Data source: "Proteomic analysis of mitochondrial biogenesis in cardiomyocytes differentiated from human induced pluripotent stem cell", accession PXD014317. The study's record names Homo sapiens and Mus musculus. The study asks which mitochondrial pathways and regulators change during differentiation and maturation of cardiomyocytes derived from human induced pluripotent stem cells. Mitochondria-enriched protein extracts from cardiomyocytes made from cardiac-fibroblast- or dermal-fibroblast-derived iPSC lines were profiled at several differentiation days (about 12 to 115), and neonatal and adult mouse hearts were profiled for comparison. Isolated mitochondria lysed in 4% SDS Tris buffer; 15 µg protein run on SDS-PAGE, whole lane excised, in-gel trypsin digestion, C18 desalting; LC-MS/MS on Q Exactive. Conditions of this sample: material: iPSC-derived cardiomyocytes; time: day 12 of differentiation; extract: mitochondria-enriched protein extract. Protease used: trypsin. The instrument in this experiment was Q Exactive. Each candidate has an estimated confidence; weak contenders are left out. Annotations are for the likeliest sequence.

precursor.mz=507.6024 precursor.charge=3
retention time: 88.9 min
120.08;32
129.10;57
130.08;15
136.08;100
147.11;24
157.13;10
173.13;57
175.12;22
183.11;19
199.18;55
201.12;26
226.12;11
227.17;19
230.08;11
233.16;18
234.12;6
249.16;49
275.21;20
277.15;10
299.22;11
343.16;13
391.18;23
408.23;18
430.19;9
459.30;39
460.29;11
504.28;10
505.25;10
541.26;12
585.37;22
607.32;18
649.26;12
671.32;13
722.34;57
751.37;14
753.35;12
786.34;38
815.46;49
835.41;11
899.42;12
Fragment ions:
- immonium Y, 136.08
- y1-H2O, 129.10
- a2, 249.16
- y7, 815.46
- y1, 147.11
- y2, 275.21
- y7^2+, 408.23
- y1-NH3, 130.08
- internal LND, 343.16
- internal PTLND, 541.26
- y4, 504.28
- b2, 277.15
Assignment: LYSLNDPTLNDKK (0.90)
Modifications: none; Molecular formula: C67H109N17O23; Calculated monoisotopic mass: 1519.7882 Da; Mass error: -1.9 ppm; Share of listed intensity explained: 39%; Backbone bonds with an ion: 5 of 12; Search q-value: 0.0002; Neutral mass: 1519.785 Da